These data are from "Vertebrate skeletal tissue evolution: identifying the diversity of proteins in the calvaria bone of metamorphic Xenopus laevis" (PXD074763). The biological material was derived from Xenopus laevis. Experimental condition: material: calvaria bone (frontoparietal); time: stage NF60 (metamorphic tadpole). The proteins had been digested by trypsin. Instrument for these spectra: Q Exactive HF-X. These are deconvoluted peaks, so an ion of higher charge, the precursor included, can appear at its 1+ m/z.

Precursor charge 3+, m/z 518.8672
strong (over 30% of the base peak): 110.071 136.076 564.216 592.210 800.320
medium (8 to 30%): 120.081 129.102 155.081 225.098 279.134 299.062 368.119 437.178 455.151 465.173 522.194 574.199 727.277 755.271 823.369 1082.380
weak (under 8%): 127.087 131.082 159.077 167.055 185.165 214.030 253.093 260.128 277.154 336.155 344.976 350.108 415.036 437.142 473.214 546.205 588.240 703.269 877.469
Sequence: DDHSHYPDDHGPY
Probability: 99%
Mods: none; Formula: C67H83N19O25; Monoisotopic mass: 1553.5807 Da; Precursor mass error: -0.6 ppm; Cleavages seen: 9 of 12; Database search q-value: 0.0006; Peptide ends: one end was not made by the enzyme
Peak assignments: 110.07 -> imm(H), 127.09 -> int GP-CO, 136.08 -> imm(Y), 155.08 -> int GP, 225.10 -> int HS, 253.09 -> int DH, 279.13 -> y2, 336.16 -> y3, 350.11 -> b3-H2O, 368.12 -> b3, 437.14 -> b4-H2O, 455.15 -> b4, 465.17 -> int PDDH, 473.21 -> y4, 522.19 -> int PDDHG, 564.22 -> a5, 574.20 -> b5-H2O, 588.24 -> y5, 592.21 -> b5, 703.27 -> y6, 727.28 -> a6, 755.27 -> b6, 800.32 -> y7, 1082.38 -> b9